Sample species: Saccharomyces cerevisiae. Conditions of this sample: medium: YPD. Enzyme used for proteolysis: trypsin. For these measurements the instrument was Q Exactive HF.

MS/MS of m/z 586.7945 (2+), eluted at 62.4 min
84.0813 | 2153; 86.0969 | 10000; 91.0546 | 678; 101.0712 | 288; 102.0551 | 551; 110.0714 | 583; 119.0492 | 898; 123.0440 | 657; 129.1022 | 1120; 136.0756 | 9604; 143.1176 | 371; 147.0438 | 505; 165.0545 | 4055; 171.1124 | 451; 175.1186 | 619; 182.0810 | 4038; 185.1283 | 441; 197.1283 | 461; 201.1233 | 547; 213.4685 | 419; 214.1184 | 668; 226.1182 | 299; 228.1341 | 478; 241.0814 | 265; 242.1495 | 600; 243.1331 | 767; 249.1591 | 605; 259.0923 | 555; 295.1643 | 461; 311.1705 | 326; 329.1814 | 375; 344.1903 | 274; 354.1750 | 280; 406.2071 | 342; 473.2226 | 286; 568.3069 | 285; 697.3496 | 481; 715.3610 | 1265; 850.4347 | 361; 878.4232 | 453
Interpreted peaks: 84.08 imm(K-NH3), 86.10 imm(L/I), 102.06 imm(E), 136.08 imm(Y), 182.08 y1, 226.12 b2-NH3, 241.08 int(EE-H2O), 243.13 int(LE), 259.09 int(EE), 295.16 y2, 311.17 int(NTL-H2O), 329.18 int(NTL), 344.19 b3, 473.22 int(TLEE), 568.31 b5-H2O, 697.35 b6-H2O, 715.36 b6, 878.42 b7
Best match: KNTLEEYIY
Reliability: 0.98
Chemical formula: C54H81N11O18 | Theoretical neutral mass: 1171.5761 Da | Precursor mass error: -1.4 ppm | Bonds covered: 4 of 8 | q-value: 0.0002 | From protein: Heat shock protein homolog SSE1 (SSE1, P32589) | Termini: one end was not made by the enzyme